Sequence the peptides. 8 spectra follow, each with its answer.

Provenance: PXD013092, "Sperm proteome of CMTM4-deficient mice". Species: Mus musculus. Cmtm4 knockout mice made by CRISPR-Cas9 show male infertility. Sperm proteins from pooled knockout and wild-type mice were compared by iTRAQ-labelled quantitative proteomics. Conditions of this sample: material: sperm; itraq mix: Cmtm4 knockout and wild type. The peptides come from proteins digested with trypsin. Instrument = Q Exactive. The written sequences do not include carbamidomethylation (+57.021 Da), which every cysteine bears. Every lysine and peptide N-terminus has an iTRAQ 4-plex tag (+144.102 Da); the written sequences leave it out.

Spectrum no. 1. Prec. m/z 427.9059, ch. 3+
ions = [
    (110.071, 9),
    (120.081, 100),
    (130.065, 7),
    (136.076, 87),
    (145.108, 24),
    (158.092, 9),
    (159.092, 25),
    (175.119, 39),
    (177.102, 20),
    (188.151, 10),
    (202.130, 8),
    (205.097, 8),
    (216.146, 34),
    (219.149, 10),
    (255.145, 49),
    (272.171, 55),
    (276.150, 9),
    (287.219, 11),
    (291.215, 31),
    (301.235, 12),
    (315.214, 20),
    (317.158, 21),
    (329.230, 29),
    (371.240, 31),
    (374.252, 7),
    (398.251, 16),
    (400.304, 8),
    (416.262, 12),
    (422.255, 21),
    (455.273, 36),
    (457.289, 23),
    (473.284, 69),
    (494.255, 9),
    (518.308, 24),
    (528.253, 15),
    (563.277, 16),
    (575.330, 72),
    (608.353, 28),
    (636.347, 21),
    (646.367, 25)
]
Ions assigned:
y1 +R	175.12
y2 +P	272.17
y3 +V	371.24
y4 +F	518.31
y5 +G	575.33
y6 +A	646.37
b1 +A	216.15
b2 +I	329.23
b3 +S	416.26
b4 +G	473.28
b5 +Y	636.35
y1-NH3	158.09
y2-NH3	255.15
b3-H2O	398.25
b4-H2O	455.27
a1	188.15
a2	301.24
a5	608.35
internal GF-CO	177.10
internal GF	205.10
imm F	120.08
imm Y	136.08
whole tag	145.11
Likeliest peptide: AISGYAGFVPR (confidence 99%)
PTMs: only the fixed ones; Backbone bonds with an ion: 10 of 10; Measured neutral mass: 1280.696 Da

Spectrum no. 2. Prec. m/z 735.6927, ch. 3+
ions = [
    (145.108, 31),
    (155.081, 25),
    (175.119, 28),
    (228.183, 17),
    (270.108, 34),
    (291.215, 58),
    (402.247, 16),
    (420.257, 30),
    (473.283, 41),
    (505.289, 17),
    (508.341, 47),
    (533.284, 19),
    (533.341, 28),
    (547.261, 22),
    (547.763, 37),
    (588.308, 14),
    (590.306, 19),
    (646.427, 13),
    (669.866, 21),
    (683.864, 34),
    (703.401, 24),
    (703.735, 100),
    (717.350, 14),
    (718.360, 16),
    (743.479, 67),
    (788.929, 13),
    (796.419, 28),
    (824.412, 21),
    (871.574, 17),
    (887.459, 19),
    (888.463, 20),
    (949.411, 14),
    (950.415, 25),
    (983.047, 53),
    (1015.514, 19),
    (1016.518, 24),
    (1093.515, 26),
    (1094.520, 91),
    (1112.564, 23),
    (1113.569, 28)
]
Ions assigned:
y1 +R	175.12
y4 +NLA	473.28
y5 +D	588.31
y6 +E	717.35
y8 +GL	887.46
y10 +GA	1015.51
y11 +P	1112.56
b6	824.41
b9 +PGD	1093.52
b9^2	547.26
b2-H2O	420.26
a6	796.42
internal PGD	270.11
whole tag	145.11
y8+i	888.46
y11+i	1113.57
Likeliest peptide: HREEGAPGDPGAGLEDNLAR (confidence 90%)
PTMs: only the fixed ones; Backbone bonds with an ion: 8 of 19; Measured neutral mass: 2204.056 Da

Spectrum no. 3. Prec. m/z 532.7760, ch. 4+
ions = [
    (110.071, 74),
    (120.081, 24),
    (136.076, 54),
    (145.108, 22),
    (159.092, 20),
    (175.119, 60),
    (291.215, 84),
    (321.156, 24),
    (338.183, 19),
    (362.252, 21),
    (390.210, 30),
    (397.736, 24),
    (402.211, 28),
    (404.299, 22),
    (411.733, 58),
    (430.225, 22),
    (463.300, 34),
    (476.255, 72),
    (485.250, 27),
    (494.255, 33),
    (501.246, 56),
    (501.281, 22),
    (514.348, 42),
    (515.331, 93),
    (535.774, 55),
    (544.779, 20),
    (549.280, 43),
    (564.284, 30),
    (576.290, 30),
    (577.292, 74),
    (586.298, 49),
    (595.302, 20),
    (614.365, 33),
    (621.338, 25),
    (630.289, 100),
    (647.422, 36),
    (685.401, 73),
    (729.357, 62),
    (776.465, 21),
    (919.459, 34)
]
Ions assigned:
y1 +R	175.12
y2 +Y	338.18
y3 +Y	501.25
y4 +E	630.29
y5 +V	729.36
b4	621.34
b6^2 +HT	430.23
b7^2 +Q	494.26
b8^2 +T	544.78
b9^2 +T	595.30
y2-NH3	321.16
b7-H2O^2	485.25
b8-H2O^2	535.77
b9-H2O^2	586.30
imm H	110.07
imm Y	136.08
whole tag	145.11
Likeliest peptide: LEAYHTQTTPLVEYYR (confidence 99%)
PTMs: only the fixed ones; Backbone bonds with an ion: 10 of 15; Measured neutral mass: 2127.075 Da

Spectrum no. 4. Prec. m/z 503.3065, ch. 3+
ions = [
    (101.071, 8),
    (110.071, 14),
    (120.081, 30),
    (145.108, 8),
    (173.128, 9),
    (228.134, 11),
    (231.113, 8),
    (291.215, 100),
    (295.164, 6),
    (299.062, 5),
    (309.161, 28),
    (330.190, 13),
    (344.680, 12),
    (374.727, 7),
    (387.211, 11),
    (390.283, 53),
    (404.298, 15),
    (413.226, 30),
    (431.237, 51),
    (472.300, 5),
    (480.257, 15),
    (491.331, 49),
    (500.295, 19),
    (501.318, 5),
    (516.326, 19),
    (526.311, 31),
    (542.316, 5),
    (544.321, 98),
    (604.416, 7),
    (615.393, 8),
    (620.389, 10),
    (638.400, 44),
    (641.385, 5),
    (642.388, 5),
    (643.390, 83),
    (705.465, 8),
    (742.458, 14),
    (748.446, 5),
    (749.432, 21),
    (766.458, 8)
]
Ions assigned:
y1 +K	291.22
y2 +V	390.28
y3 +T	491.33
y4 +F	638.40
y5 +Q	766.46
b2 +GQ	330.19
b3 +T	431.24
b4 +L	544.32
b5 +V	643.39
b6 +V	742.46
y4-H2O	620.39
y5-H2O	748.45
y5-NH3	749.43
y5-H2O^2	374.73
b3-H2O	413.23
b4-H2O	526.31
a4	516.33
a5	615.39
internal VQ	228.13
imm Q	101.07
imm F	120.08
whole tag	145.11
Likeliest peptide: GQTLVVQFTVK (confidence 99%)
PTMs: only the fixed ones; Backbone bonds with an ion: 9 of 10; Measured neutral mass: 1506.898 Da

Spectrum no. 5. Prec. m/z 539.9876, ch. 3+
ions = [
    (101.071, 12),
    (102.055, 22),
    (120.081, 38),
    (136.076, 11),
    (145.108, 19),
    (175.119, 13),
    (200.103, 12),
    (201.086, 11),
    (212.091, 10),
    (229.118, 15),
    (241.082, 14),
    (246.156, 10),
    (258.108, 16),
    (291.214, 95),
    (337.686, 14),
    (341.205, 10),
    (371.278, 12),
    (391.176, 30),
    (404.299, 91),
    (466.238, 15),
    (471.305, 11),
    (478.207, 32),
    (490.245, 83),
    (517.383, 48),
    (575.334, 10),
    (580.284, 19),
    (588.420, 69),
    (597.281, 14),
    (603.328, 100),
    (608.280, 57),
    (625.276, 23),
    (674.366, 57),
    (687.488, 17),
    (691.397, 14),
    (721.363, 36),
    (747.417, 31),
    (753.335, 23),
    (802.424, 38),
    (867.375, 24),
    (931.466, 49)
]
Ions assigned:
y1 +K	291.21
y2 +L	404.30
y3 +L	517.38
y4 +A	588.42
y5 +V	687.49
b2 +MD	391.18
b3 +V	490.25
b4 +L	603.33
b5 +A	674.37
b6 +Q	802.42
b7 +E	931.47
a4	575.33
internal AQ	200.10
internal EV	229.12
internal QE	258.11
imm Q	101.07
imm E	102.06
whole tag	145.11
Likeliest peptide: MDVLAQEVALLK (confidence 99%)
PTMs: only the fixed ones; Backbone bonds with an ion: 10 of 11; Measured neutral mass: 1616.941 Da

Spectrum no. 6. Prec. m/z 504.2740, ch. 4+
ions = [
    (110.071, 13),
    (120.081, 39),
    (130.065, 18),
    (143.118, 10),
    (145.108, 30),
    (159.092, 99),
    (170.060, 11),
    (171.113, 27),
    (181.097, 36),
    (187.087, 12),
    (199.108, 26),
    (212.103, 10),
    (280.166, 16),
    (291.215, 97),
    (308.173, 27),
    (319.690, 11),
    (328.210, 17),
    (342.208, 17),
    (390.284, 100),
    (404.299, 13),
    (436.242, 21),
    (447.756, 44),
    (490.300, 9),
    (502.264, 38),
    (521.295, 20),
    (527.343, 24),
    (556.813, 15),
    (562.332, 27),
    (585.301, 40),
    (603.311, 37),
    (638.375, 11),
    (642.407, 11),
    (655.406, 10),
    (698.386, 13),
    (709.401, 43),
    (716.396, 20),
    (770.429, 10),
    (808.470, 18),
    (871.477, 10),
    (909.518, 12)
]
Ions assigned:
y1 +K	291.22
y2 +V	390.28
y3 +H	527.34
y4 +Q	655.41
y5 +D	770.43
y6 +T	871.48
y6^2	436.24
y8^2 +GL	521.30
y9^2 +A	556.81
b3 +LED	502.26
b4 +T	603.31
b5 +L	716.40
y4-NH3	638.38
y4-NH3^2	319.69
b4-H2O	585.30
b5-H2O	698.39
internal GL-CO	143.12
internal GL	171.11
imm H	110.07
imm W	159.09
whole tag	145.11
Likeliest peptide: LEDTLWAGLTDQHVK (confidence 99%)
PTMs: only the fixed ones; Backbone bonds with an ion: 11 of 14; Measured neutral mass: 2013.067 Da

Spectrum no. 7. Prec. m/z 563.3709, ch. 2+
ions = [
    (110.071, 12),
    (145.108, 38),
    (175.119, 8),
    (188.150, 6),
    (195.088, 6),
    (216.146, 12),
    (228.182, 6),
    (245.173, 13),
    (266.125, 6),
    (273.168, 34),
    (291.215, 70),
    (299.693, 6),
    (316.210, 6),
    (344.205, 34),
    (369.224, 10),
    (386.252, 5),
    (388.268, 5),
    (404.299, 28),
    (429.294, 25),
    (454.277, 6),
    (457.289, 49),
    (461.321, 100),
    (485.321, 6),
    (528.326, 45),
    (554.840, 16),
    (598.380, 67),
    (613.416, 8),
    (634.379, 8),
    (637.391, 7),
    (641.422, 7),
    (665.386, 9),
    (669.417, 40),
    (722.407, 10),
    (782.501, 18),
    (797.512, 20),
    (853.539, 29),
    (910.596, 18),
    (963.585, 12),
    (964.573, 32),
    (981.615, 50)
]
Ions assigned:
y1 +R	175.12
y3 +PP	369.22
y4 +K	641.42
y6 +GV	797.51
y7 +I	910.60
b1 +A	216.15
b3 +IG	386.25
b4 +V	485.32
a1	188.15
whole tag	145.11
Likeliest peptide: AIGVKPPR (confidence 90%)
PTMs: only the fixed ones; Backbone bonds with an ion: 6 of 7; Measured neutral mass: 1124.727 Da

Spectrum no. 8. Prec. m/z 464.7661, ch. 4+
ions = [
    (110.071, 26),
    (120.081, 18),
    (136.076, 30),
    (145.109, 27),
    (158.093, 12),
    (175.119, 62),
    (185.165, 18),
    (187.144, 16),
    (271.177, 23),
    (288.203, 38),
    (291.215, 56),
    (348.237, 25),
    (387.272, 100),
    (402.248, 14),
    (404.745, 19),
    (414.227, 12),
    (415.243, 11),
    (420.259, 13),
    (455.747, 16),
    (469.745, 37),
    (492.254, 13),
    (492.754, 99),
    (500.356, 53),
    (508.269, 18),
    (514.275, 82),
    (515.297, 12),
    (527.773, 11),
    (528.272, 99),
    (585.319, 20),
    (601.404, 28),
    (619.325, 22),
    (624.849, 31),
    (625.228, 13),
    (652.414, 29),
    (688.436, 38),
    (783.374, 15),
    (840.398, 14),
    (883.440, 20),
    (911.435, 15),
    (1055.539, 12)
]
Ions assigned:
y1 +R	175.12
y2 +L	288.20
y3 +V	387.27
y4 +I	500.36
y5 +T	601.40
y6 +S	688.44
b6^2	492.75
b7 +A	1055.54
b7^2	528.27
y1-NH3	158.09
y2-NH3	271.18
b9-H2O^2	619.33
internal EK	402.25
imm H	110.07
whole tag	145.11
Likeliest peptide: HEKEDGAISTIVLR (confidence 99%)
PTMs: only the fixed ones; Backbone bonds with an ion: 8 of 13; Measured neutral mass: 1855.035 Da